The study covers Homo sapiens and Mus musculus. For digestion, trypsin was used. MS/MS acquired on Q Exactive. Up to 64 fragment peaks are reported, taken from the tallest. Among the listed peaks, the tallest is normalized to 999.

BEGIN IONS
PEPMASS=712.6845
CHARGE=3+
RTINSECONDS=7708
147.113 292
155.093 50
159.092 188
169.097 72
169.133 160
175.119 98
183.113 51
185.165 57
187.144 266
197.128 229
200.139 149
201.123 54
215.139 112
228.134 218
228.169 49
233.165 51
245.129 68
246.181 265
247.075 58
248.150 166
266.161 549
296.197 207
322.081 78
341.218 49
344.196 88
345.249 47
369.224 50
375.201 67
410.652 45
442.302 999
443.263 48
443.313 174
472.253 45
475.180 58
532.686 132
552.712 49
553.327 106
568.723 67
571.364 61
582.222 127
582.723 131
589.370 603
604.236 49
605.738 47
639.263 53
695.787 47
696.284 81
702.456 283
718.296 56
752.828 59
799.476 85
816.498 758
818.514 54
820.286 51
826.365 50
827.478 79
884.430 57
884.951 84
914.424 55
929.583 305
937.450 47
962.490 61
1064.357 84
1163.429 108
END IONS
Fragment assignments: {"147.113": "y1 +K", "246.181": "y2 +V", "345.249": "y3 +V", "442.302": "y4 +P", "589.370": "y5 +F", "702.456": "y6 +I", "816.498": "y7 +N", "929.583": "y8 +L", "266.161": "b2 +HK", "604.236": "b10++", "228.169": "y2-H2O", "799.476": "y7-NH3", "248.150": "b2-H2O", "169.097": "internal PA", "169.133": "internal PV-CO", "197.128": "internal PV", "200.139": "internal LN-CO", "228.134": "internal LN", "245.129": "internal FP", "296.197": "internal PVV", "341.218": "internal LNI", "344.196": "internal FPV", "375.201": "internal NIF", "443.263": "internal FPVV", "472.253": "internal NIFP"}
First choice: HKPAFTEEDVLNIFPVVK, carrying an iron(III) ion in place of three protons (+52.911 Da) at an undetermined site - 90%
Neutral mass: 2135.032 Da